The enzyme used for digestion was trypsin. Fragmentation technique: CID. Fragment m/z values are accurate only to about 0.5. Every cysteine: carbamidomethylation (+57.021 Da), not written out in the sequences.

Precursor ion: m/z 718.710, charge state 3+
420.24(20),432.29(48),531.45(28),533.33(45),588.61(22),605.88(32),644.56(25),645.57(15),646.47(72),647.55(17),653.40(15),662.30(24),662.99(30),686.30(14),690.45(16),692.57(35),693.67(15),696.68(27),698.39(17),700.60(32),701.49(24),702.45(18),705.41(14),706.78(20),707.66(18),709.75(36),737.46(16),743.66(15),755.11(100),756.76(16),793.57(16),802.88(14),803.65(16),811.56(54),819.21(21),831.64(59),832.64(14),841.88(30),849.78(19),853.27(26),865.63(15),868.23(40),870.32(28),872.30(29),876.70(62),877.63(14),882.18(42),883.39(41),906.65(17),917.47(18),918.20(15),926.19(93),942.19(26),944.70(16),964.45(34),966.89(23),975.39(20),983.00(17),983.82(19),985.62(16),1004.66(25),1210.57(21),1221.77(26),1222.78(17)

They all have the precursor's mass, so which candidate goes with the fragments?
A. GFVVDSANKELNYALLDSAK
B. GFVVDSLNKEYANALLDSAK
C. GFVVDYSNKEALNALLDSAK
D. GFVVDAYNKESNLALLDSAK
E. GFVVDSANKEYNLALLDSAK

GFVVDYSNKEALNALLDSAK, option C. Matched ions (b and y): 12 for A, 14 for B, 19 for C, 17 for D and 16 for E.

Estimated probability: 99%
Interpreted peaks:
420.24  y4
533.33  y5
646.47  y6
831.64  y8
944.70  y9
737.46  y14²⁺
819.21  y15²⁺
876.70  y16²⁺
926.19  y17²⁺
1210.57  b11
605.88  b11²⁺
662.30  b12²⁺
755.11  b14²⁺
811.56  b15²⁺
868.23  b16²⁺
1004.66  b19²⁺
653.40  b12-H2O²⁺ or a6
647.55  y6 13C
832.64  y8 13C